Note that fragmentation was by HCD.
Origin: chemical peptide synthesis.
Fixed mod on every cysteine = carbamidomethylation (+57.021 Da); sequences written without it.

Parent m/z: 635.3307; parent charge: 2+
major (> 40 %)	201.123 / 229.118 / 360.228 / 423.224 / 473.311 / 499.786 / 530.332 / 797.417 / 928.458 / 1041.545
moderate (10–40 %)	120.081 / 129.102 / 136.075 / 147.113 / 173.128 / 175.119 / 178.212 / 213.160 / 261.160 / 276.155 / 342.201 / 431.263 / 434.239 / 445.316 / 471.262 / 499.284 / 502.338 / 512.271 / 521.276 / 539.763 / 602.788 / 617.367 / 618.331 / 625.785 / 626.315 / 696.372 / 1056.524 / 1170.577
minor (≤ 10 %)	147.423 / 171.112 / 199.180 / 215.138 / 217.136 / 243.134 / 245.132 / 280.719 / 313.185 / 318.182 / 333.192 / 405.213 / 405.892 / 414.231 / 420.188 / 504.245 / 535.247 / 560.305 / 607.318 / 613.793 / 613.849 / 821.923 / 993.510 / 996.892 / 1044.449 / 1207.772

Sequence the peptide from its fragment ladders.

For precursor m/z 635.3307 and charge 2+: neutral mass 1268.647 Da.

y series (read from the C-terminus; start 19.018, water plus a proton):
y1 147.113: +128.095 = K
y2 333.192: +186.079 = W
y3 434.239: +101.047 = T
y5 696.372: +262.133 = a gap consistent with V + Y
y6 797.417: +101.045 = T
y7 928.458: +131.041 = M
y8 1041.545: +113.087 = L/I
y9 1170.577: +129.032 = E
Last y -> MH+ (whole peptide): 99.08 = V

b ions read from the N-terminal end; the starting point is a proton (1.007):
b2 229.118: +228.111 = a gap consistent with D + L/I, or E + V, or M + P
b3 342.201: +113.083 = L/I

Together the steps give VELMT[262.133]TWK, with each open stretch written as its mass. L = Leu or Ile.

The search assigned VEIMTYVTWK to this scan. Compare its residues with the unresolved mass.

Gap 262.133 -> YV (262.132)
The whole peptide comes to 1268.647 Da, against 1268.647 measured.

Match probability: 0.99
Peak identities: y_1 = 147.113; y_2 = 333.192; y_3 = 434.239; y_5 = 696.372; y_6 = 797.417; y_7 = 928.458; y_8 = 1041.545; y_8^2 = 521.276; y_9 = 1170.577; b_2 = 229.118; b_3 = 342.201; y_1-H2O = 129.102; y_8-H2O^2 = 512.271; a_2 = 201.123; immonium Y = 136.075